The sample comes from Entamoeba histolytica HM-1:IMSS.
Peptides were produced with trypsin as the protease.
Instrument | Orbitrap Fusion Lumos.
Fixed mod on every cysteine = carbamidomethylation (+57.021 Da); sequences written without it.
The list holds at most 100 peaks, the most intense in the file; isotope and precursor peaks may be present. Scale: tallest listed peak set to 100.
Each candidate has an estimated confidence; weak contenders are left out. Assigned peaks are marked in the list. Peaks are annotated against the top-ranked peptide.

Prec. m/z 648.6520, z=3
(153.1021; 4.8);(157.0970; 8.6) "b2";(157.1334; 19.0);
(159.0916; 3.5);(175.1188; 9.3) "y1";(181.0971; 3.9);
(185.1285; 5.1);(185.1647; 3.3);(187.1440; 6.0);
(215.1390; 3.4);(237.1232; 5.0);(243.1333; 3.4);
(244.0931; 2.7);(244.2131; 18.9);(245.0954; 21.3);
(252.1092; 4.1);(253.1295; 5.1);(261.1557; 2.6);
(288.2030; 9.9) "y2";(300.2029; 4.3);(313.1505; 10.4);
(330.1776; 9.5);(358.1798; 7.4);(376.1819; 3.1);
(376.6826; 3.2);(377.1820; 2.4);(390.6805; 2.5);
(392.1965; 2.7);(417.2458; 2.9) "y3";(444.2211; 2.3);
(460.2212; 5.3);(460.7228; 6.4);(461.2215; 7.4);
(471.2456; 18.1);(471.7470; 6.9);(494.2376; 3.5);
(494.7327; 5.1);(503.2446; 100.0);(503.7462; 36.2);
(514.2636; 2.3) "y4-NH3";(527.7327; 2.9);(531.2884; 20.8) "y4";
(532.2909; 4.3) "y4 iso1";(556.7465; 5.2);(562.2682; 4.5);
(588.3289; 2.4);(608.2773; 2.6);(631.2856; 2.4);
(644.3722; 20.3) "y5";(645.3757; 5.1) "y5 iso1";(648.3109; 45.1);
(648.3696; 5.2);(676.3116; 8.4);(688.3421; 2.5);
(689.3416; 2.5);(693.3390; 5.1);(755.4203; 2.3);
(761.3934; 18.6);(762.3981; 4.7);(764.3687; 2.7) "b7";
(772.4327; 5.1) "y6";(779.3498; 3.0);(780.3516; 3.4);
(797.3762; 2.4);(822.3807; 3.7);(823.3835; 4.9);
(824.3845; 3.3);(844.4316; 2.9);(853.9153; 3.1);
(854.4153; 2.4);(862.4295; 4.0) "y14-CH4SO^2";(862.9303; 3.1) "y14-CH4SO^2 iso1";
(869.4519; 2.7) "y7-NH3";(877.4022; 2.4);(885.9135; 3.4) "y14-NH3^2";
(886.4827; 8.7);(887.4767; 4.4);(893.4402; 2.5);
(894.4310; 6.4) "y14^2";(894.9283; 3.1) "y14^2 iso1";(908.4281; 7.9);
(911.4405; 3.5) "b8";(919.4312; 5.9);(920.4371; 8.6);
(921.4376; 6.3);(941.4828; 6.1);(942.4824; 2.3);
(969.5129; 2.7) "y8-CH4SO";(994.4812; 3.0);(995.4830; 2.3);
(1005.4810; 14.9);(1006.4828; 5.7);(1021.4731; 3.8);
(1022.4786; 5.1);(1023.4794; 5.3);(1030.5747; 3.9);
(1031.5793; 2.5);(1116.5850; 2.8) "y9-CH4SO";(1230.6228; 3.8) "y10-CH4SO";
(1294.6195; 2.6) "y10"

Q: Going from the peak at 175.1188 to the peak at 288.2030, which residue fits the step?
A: Observed difference: 113.0842. Matching residue: leucine or isoleucine (L/I). Residue mass: 113.0841.

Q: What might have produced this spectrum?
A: GVLENHNFM[Oxidation]NQINELR, 99%

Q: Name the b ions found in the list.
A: b2, b7 and b8.

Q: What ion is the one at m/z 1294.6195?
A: m/z 1294.6195 = y10; the last 10 residues (NFMNQINELR), charge 1+.